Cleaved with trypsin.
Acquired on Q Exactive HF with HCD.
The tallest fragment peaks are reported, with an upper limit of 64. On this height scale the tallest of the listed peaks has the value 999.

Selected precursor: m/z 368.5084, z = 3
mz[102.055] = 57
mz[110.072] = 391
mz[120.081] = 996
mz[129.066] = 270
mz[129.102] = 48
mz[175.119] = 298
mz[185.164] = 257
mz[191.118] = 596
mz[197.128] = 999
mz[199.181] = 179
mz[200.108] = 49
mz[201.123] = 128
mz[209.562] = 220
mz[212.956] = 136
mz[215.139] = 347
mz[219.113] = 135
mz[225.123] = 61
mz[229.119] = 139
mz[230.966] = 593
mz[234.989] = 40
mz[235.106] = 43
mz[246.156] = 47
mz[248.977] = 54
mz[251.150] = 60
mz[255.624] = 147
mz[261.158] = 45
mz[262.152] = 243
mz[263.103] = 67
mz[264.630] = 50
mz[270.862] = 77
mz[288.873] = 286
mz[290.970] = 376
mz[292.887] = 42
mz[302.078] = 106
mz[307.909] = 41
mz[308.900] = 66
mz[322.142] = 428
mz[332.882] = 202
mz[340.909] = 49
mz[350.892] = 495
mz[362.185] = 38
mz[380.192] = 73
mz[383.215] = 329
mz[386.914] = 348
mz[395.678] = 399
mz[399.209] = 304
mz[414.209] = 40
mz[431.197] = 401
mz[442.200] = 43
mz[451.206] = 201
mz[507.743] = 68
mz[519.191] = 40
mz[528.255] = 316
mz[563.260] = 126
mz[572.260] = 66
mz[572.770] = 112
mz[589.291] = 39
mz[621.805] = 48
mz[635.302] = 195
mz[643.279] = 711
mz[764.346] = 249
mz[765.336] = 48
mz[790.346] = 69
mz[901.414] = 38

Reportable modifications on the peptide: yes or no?
Yes, the peptide carries deamidation on Q6.

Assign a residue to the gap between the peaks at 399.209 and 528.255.
The observed gap, 129.046, agrees with the residue mass of glutamine (Q) with deamidation, 129.043.

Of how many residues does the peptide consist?
The peptide has 9 residues.

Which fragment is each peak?
y1 +R (175.119); y2 +S (262.152); y3 +H (399.209); y3(2+) (200.108); y4 +Q[Deamidated] (528.255); y4(2+) (264.630); y5 +D (643.279); y5(2+) (322.142); y6 +F (790.346); y6(2+) (395.678); y7(2+) +A (431.197); y4-H2O(2+) (255.624); b2-H2O (225.123); a1 (102.055); a2 (215.139); int. AF-CO (191.118); int. AF (219.113); int. FD-CO (235.106); int. FD (263.103); immonium H (110.072); immonium F (120.081)

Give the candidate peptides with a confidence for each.
EIAFDQ[Deamidated]HSR
Estimated probability: 99%